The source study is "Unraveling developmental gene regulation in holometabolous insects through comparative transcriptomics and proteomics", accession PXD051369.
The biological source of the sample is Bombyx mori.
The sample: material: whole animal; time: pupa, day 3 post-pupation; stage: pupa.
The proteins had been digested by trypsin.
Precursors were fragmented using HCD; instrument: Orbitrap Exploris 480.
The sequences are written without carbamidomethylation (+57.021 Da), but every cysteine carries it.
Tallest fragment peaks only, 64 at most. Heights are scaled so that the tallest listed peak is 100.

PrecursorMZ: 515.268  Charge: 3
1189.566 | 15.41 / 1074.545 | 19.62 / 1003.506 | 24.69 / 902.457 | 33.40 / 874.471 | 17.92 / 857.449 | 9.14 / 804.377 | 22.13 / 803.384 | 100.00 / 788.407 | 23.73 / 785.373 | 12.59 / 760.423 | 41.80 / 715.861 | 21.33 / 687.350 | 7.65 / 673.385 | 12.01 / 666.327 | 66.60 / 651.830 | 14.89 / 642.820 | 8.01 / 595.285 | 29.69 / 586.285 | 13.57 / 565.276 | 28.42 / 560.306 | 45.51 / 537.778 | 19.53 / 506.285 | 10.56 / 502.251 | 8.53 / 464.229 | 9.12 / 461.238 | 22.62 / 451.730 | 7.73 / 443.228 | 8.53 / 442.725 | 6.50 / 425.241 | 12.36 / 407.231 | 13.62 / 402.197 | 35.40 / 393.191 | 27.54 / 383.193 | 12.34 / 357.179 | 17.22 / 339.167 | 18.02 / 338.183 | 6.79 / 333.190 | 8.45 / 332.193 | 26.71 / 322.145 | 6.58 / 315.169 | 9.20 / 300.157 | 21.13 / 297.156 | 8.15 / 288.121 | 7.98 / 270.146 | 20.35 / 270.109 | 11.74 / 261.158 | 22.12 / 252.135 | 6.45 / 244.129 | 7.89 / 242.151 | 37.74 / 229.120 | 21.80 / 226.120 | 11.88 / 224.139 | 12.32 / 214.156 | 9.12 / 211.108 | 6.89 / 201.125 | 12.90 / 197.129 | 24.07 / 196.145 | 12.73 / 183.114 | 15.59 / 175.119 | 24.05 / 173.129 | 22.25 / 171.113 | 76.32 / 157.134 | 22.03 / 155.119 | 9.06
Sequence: LGALDATVHTTMASR, 99%
Molecular formula: C64H110N20O22S | Explained intensity: 64% | Cleavages seen: 13 of 14 | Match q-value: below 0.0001 | Species: Bombyx mori | Neutral mass: 1542.782 Da | Order taken from the database: A13-S14
Interpreted peaks: b2 (171.113), int TV-CO (173.129), y1 (175.119), int TV-H2O (183.114), int TV (201.125), a3 (214.156), b3-H2O (224.139), int LD (229.120), b3 (242.151), int DAT-H2O (270.109), int DAT (288.121), int ALD (300.157), y3 (333.190), int TVH (338.183), int GALD (357.179), y7-H2O²⁺ (393.191), y7²⁺ (402.197), y8-H2O²⁺ (442.725), y8²⁺ (451.730), y4 (464.229), y9²⁺ (502.251), y10²⁺ (537.778), y5 (565.276), y11-H2O²⁺ (586.285), y11²⁺ (595.285), y12-H2O²⁺ (642.820), y12²⁺ (651.830), y6 (666.327), y13²⁺ (687.350), y14²⁺ (715.861), y7-H2O (785.373), y7 (803.384), y8 (902.457), y9 (1003.506), y10 (1074.545), y11 (1189.566)